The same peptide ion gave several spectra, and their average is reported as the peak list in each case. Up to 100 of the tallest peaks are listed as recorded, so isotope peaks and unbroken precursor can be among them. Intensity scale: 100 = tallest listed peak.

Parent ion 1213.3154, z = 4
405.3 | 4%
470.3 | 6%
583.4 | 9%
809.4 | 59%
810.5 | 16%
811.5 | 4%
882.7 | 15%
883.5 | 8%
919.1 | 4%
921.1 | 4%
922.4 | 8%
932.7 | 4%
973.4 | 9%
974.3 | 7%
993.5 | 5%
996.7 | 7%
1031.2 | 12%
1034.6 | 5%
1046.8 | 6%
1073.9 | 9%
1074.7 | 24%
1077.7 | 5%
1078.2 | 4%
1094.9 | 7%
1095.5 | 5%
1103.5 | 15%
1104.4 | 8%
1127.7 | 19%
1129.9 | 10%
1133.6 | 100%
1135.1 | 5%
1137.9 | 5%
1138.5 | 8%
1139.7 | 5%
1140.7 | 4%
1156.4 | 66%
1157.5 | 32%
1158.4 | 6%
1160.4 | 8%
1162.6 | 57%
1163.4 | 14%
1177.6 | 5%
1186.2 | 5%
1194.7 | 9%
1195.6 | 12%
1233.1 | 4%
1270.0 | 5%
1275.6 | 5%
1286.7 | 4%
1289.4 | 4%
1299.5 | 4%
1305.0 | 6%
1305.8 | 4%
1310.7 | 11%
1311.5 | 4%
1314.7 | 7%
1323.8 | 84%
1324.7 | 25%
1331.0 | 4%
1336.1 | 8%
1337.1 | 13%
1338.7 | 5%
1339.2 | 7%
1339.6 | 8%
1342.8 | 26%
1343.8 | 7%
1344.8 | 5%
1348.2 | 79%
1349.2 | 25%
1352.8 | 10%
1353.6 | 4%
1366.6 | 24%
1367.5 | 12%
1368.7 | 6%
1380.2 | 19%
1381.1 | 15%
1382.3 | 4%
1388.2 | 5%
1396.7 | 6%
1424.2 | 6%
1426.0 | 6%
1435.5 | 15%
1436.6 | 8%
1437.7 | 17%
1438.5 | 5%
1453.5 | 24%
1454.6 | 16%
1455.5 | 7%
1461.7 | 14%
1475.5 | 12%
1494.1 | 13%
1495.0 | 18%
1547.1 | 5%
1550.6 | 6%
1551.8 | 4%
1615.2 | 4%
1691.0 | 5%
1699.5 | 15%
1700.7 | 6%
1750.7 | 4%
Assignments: 470.3 = y4, 583.4 = y5 +L, 809.4 = y7 +PE, 405.3 = y7²⁺, 922.4 = y8 +L, 993.5 = y9 +A, 973.4 = y17²⁺, 1073.9 = y19²⁺ +SN, 1194.7 = y21²⁺ +LQ, 882.7 = y23³⁺ +PC[Carbamidomethyl], 1380.2 = y24²⁺ +N, 1494.1 = y26²⁺ +NN, 1615.2 = y28²⁺ +EL, 1699.5 = y30²⁺ +PA, 1133.6 = y30³⁺, 1162.6 = y31³⁺ +S, 1156.4 = b10, 1366.6 = b12 +PL, 1750.7 = b16, 1103.5 = b20²⁺, 1352.8 = b24²⁺, 1348.2 = b36³⁺, 1435.5 = b13-H2O, 1138.5 = b10-H2O or y20²⁺, 1453.5 = b13 or b26²⁺, 810.5 = y7 iso1, 1157.5 = b10 iso1, 1367.5 = b12 iso1
Peptide call: DVTIFDEHAQPLSPAELNNNPC[Carbamidomethyl]LQSNGGC[Carbamidomethyl]SHFC[Carbamidomethyl]FALPELPTPR [high]
Calculated monoisotopic mass: 4849.2323 Da; Organism: Rattus norvegicus; Order taken from the database: D1-Q10, P11-L12, P14-A15, P21-C22, L23-Q24, S25-N26, G27-F34, P37-E38, P40-R43

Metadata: The analysed material came from Rattus norvegicus. Fragmentation by CID. MS2 resolution: low (0.5 m/z tolerance).